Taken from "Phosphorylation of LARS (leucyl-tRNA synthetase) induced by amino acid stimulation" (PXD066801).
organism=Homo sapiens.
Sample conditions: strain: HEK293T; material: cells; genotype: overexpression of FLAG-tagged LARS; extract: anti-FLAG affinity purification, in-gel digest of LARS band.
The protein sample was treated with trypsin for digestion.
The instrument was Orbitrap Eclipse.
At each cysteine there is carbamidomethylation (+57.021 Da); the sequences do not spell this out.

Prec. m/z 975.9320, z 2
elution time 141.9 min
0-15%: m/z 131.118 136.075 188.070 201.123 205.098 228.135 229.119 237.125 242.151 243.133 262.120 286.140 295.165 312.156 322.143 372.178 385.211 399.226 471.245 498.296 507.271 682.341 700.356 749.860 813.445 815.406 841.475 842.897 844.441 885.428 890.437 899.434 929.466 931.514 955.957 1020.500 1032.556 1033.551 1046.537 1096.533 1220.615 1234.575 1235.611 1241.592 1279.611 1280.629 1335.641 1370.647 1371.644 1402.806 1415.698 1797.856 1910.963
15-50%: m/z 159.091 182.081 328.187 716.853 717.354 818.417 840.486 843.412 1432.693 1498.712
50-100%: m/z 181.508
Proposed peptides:
1) DLGVTDVLCEACDQLGW (confidence 0.90)
Modifications: only the fixed ones
Calculated monoisotopic mass: 1949.8499 Da
Mass error: -0.2 ppm
Explained intensity: 12%
Bond coverage: 7 of 16
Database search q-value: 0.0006
Source protein: Probable ATP-dependent RNA helicase DDX47 (DDX47, Q9H0S4)
Location: 28-44
Species: Homo sapiens
Observed mass: 1949.849 Da
Residues the ladder does not order: D1-L2, T5-V7, C9-L15
Ions assigned: 159.09 imm(W); 229.12 b2; 286.14 b3; 262.12 y2; 700.36 b7; 682.34 b7-H2O; 385.21 b4; 201.12 a2; 205.10 y1; 813.45 b8